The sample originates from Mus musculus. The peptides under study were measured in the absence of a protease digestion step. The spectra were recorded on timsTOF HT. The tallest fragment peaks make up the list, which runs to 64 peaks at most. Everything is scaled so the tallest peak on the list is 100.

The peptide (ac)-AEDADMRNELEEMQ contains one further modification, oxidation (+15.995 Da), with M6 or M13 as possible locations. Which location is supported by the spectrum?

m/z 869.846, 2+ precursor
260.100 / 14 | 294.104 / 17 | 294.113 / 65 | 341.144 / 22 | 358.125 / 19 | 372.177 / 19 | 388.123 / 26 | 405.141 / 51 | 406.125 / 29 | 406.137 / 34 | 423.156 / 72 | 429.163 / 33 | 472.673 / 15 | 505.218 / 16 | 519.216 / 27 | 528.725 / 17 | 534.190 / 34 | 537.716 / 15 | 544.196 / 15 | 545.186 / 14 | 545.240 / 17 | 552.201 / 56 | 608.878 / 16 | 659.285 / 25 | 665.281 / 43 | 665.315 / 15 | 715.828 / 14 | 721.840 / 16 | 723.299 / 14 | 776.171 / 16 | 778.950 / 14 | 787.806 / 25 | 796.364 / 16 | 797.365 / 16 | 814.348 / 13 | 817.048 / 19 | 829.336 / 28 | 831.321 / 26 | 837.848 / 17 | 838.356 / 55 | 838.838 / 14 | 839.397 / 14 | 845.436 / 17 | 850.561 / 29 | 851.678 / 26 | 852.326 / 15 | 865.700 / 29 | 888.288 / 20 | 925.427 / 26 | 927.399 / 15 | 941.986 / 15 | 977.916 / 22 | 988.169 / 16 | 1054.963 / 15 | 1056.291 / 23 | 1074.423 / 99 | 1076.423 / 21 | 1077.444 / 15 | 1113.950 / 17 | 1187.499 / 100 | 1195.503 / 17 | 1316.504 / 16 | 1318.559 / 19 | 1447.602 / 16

The site is M13, that is, (ac)-AEDADMRNELEEM(ox)Q. On the basis of y3 at 423.156, b9 at 1074.423 and b10 at 1187.499, the site that fits is M13, not M6.

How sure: secure, 99%
Explained peaks:
294.11 → y2
423.16 → y3
552.20 → y4
665.28 → y5
1195.50 → y9
358.13 → b3
429.16 → b4
544.20 → b5
831.32 → b7
1074.42 → b9
537.72 → b9++
1187.50 → b10
723.30 → b12++
405.14 → y3-H2O
406.13 → y3-NH3
534.19 → y4-H2O
787.81 → b13-H2O++
837.85 → p-CH4SO++
372.18 → ELE internal
519.22 → LEEM(ox) internal